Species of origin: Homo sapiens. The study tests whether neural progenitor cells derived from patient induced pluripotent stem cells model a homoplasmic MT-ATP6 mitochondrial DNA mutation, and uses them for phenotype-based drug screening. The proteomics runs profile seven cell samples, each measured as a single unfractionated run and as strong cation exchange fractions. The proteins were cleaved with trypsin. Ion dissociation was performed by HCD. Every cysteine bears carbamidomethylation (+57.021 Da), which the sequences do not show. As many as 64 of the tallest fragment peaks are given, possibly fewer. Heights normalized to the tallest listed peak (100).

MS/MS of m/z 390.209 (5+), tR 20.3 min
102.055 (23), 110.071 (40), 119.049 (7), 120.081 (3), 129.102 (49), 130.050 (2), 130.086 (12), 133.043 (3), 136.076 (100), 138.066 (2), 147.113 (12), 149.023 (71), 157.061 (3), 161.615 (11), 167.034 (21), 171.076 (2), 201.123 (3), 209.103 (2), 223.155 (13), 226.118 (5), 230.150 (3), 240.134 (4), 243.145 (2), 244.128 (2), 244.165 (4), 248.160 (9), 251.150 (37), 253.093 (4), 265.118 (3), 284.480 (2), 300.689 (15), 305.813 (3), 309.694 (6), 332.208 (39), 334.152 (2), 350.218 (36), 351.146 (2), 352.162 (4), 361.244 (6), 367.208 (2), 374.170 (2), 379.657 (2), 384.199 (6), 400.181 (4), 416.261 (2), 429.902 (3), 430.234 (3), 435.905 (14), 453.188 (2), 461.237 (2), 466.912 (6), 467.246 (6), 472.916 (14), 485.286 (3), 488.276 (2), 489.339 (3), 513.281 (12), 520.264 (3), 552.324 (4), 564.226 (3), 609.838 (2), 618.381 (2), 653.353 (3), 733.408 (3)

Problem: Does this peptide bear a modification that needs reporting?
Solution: No, there is none to report.

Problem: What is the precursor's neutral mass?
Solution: Neutral mass = 5 × (m/z − 1.00728) = 1946.009 Da.

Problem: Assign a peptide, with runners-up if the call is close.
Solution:
* HLVYESDKNKDEKLTK | confident

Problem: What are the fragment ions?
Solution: 147.11 is y_1+, 248.16 is y_2+, 361.24 is y_3+, 489.34 is y_4+, 618.38 is y_5+, 309.69 is y_5++, 733.41 is y_6+, 367.21 is y_6++, 488.28 is y_8++, 552.32 is y_9++, 609.84 is y_10++, 653.35 is y_11++, 435.91 is y_11+++, 251.15 is b_2+, 350.22 is b_3+, 513.28 is b_4+, 129.10 is y_1-H2O+, 130.09 is y_1-NH3+, 230.15 is y_2-H2O+, 300.69 is y_5-H2O++, 332.21 is b_3-H2O+, 223.16 is a_2+, 485.29 is a_4+, 243.15 is internal KN, 244.13 is internal DK, 102.06 is imm(E), 110.07 is imm(H), 136.08 is imm(Y)